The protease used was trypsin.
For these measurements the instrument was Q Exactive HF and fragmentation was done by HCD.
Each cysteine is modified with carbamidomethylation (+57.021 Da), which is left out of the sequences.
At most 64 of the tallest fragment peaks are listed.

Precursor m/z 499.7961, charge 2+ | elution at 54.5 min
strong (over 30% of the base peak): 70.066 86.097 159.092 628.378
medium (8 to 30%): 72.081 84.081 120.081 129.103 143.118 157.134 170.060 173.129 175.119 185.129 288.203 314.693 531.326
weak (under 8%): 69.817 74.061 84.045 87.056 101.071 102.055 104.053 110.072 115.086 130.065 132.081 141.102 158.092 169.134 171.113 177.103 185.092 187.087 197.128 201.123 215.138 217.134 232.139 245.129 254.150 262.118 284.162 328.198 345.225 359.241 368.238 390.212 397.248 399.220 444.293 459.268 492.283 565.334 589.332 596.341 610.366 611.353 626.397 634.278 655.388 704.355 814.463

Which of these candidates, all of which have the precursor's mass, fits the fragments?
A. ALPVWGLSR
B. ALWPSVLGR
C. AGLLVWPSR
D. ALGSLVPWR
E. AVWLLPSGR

Chosen: B (ALWPSVLGR). b and y ion matches: 3 for A, 9 for B, 1 for C, 3 for D and 3 for E.

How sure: 99%
Peak assignments: 159.092 W immonium, 628.378 y6, 86.097 L/I immonium, 70.066 P immonium, 72.081 V immonium, 157.134 a2, 175.119 y1, 314.693 y6++, 531.326 y5, 185.129 b2, 143.118 internal LG-CO, 444.293 y4, 814.463 y7, 171.113 internal LG, 399.220 y7-NH3++, 158.092 y1-NH3, 345.225 y3, 185.092 internal PS, 232.139 y2, 328.198 y3-NH3, 397.248 internal PSVL, 284.162 internal PSV, 610.366 y6-H2O, 611.353 y6-NH3